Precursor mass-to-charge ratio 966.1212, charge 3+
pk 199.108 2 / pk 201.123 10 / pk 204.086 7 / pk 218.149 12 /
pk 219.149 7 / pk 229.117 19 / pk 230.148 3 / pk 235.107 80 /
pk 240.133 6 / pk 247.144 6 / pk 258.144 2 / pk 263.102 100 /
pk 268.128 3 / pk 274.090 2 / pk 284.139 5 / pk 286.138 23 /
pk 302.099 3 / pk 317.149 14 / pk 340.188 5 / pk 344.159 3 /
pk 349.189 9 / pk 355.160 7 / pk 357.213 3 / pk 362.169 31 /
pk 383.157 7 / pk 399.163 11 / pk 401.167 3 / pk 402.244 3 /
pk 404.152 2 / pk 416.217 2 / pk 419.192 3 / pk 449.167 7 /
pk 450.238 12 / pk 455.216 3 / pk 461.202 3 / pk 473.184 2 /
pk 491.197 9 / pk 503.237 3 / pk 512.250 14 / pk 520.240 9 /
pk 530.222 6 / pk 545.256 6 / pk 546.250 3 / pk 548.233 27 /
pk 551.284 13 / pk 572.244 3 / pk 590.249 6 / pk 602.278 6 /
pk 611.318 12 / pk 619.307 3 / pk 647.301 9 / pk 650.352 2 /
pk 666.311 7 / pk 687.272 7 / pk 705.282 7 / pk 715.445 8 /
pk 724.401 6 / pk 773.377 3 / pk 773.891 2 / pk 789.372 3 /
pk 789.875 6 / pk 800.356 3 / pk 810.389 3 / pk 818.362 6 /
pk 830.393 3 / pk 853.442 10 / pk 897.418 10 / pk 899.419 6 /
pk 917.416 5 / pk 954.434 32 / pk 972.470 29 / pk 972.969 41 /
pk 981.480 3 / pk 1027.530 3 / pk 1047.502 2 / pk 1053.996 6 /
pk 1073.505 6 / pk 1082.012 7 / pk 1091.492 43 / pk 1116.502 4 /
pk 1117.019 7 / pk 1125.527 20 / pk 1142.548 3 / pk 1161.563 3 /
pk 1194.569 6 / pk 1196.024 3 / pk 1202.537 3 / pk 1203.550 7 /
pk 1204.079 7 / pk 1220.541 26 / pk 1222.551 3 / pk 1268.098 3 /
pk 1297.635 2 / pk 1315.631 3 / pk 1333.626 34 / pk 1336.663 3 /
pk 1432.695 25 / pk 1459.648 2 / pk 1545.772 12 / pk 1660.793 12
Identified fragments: 218.149 = y2 +AK | 349.189 = y3 +M | 450.238 = y4 +T | 551.284 = y5 +T | 650.352 = y6 +V | 810.389 = y7 +C[Carbamidomethyl] | 897.418 = y8 +S | 954.434 = y9 +G | 1091.492 = y10 +H | 546.250 = y10++ | 1220.541 = y11 +E | 1333.626 = y12 +L | 1432.695 = y13 +V | 1268.098 = y24++ | 263.102 = b2 +DF | 362.169 = b3 +V | 548.233 = b5 +EG | 201.123 = y2-NH3 | 1202.537 = y11-H2O | 1194.569 = y23-H2O++ | 344.159 = b3-H2O | 530.222 = b5-H2O | 235.107 = a2 | 520.240 = a5 | 219.149 = internal-FV-CO | 229.117 = internal-VE | 247.144 = internal-FV | 268.128 = internal-VEG-H2O | 286.138 = internal-VEG
First choice: DFVEGTSGATWVDVVLEHGSC[Carbamidomethyl]VTTMAK
Match confidence: 0.98
Alternatives: none close
Chemical formula: C125H194N32O43S2 | Precursor mass error: -0.0 ppm | Intensity explained: 56% | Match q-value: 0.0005 | Source protein: Genome polyprotein (C5MSY1) | Location: 290-316 | Protein's organism: Dengue virus | Observed mass: 2895.342 Da | Order not fixed by the main ion series: D1-F2, E4-G5, T6-V14, A26-K27

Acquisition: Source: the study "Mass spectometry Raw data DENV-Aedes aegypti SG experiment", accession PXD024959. The study covers Aedes aegypti and Dengue virus. The digest was prepared with trypsin.